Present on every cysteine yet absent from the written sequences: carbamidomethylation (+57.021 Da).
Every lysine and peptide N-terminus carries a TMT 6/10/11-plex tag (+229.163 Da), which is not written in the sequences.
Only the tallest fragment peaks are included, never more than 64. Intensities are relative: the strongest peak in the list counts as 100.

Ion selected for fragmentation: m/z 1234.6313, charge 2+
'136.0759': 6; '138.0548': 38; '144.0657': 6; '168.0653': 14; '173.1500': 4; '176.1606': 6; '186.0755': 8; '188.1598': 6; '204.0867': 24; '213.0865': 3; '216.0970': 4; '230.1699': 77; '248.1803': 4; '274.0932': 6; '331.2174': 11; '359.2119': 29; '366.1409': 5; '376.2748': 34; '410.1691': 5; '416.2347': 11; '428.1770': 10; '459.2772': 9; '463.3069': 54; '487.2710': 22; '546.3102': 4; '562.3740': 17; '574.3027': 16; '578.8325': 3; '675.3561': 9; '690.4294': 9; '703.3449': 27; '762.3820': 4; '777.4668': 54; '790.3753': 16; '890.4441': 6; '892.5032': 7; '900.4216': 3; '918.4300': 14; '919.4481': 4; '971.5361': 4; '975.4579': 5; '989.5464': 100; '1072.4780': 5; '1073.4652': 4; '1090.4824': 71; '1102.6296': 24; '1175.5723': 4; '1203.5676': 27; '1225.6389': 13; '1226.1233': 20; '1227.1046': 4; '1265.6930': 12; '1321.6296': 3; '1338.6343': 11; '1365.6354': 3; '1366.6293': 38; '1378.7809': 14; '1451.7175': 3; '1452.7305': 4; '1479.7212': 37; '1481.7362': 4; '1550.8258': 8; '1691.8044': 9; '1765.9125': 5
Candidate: EGASESQGDLYLPDSQVSK
P(correct): 0.99
PTMs: only the fixed ones; Molecular formula: C100[13C]8H172N24[15N]2O39; Monoisotopic mass: 2467.2484 Da; Mass error: -0.1 ppm; Intensity explained: 83%; Bond coverage: 17 of 18; Measured neutral mass: 2467.248 Da; Residues the ladder does not order: P13-D14
What each peak is:
'136.0759': 6 imm(Y); '138.0548': 38 ?; '144.0657': 6 ?; '168.0653': 14 ?; '173.1500': 4 ?; '176.1606': 6 ?; '186.0755': 8 ?; '188.1598': 6 ?; '204.0867': 24 ?; '213.0865': 3 internal-PD; '216.0970': 4 internal-SQ; '230.1699': 77 whole tag; '248.1803': 4 ?; '274.0932': 6 ?; '331.2174': 11 a1; '359.2119': 29 b1; '366.1409': 5 ?; '376.2748': 34 y1; '410.1691': 5 ?; '416.2347': 11 b2; '428.1770': 10 internal-PDSQ; '459.2772': 9 a3; '463.3069': 54 y2; '487.2710': 22 b3; '546.3102': 4 a4; '562.3740': 17 y3; '574.3027': 16 b4; '578.8325': 3 ?; '675.3561': 9 ?; '690.4294': 9 y4; '703.3449': 27 b5; '762.3820': 4 a6; '777.4668': 54 y5; '790.3753': 16 b6; '890.4441': 6 a7; '892.5032': 7 ?; '900.4216': 3 b7-H2O; '918.4300': 14 b7; '919.4481': 4 ?; '971.5361': 4 y7-H2O; '975.4579': 5 b8; '989.5464': 100 y7; '1072.4780': 5 b9-H2O; '1073.4652': 4 b9-NH3; '1090.4824': 71 b9; '1102.6296': 24 y8; '1175.5723': 4 a10; '1203.5676': 27 b10; '1225.6389': 13 ?; '1226.1233': 20 parent-NH3(2+); '1227.1046': 4 ?; '1265.6930': 12 y9; '1321.6296': 3 ?; '1338.6343': 11 a11; '1365.6354': 3 ?; '1366.6293': 38 b11; '1378.7809': 14 y10; '1451.7175': 3 a12; '1452.7305': 4 a12 isotope; '1479.7212': 37 b12; '1481.7362': 4 ?; '1550.8258': 8 y12; '1691.8044': 9 b14; '1765.9125': 5 y14

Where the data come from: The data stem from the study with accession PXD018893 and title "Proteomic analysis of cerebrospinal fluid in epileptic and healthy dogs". Sample species: Canis lupus familiaris. Sample conditions: material: cerebrospinal fluid. Proteins were subjected to digestion with trypsin. These spectra were measured on Q Exactive Plus.